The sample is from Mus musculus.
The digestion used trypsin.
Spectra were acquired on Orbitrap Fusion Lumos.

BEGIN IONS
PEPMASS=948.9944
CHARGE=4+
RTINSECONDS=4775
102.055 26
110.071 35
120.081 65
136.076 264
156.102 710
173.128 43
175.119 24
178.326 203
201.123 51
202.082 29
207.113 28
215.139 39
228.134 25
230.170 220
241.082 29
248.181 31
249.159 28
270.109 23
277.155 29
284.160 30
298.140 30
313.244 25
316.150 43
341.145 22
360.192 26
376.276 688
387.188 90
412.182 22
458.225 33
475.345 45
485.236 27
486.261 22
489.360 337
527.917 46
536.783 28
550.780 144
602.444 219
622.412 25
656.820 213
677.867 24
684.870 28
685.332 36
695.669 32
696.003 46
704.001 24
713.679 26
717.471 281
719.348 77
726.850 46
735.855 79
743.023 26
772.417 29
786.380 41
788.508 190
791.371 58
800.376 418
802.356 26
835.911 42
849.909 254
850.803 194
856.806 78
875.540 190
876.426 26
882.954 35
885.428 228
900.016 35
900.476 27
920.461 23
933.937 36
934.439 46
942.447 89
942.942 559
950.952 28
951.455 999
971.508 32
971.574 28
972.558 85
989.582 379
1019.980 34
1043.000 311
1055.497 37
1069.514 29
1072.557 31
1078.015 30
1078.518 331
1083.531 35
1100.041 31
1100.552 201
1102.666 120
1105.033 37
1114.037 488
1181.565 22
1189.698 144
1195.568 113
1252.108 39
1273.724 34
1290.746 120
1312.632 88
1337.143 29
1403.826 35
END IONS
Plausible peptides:
- (tmt)-QREEQAEPDGTEVADK(lac)AAYLTSLNSADLLK(tmt) (favoured)
Precursor neutral mass: 3791.948 Da
Assignments:
376.276: y1
942.942: b15(2+)
1114.037: b18(2+)
800.376: b12(2+)
989.582: y7
489.360: y2
1078.518: b17(2+)
1043.000: b16(2+)
717.471: y4
136.076: imm. Y
849.909: b13(2+)
885.428: b14(2+)
230.170: cleaved tag
602.444: y3
656.820: b9(2+)
1100.552: b7
875.540: y6
788.508: y5
1189.698: y9
550.780: b7(2+)
1290.746: y10
1102.666: y8
1195.568: b19(2+)
387.188: ADK(lac) internal
1312.632: b9
972.558: y7-17
735.855: b11(2+)
719.348: b17(3+)
791.371: b12-18(2+)
201.123: SL internal
934.439: b15-18(2+) M+1
726.850: b11-18(2+)
696.003: b16(3+) M+1
173.128: SL-28 internal
316.150: DK(lac) internal
1252.108: b20(2+)
215.139: LT internal
1105.033: b18-18(2+)
685.332: b10(2+)
933.937: b15-18(2+)
1403.826: y11
1083.531: b7-17
1273.724: y10-17
458.225: ADK(lac)A internal
971.508: b6
695.669: b16(3+)
1072.557: a7
298.140: AEP internal
277.155: YL internal
202.082: NS internal
1337.143: b22-18(2+)
772.417: b4
1069.514: b17-18(2+)
971.574: y7-18
249.159: YL-28 internal
900.476: b5
102.055: imm. E
876.426: b14-18(2+)
743.023: b18(3+)
228.134: LN internal
270.109: PDG internal
486.261: b6(2+)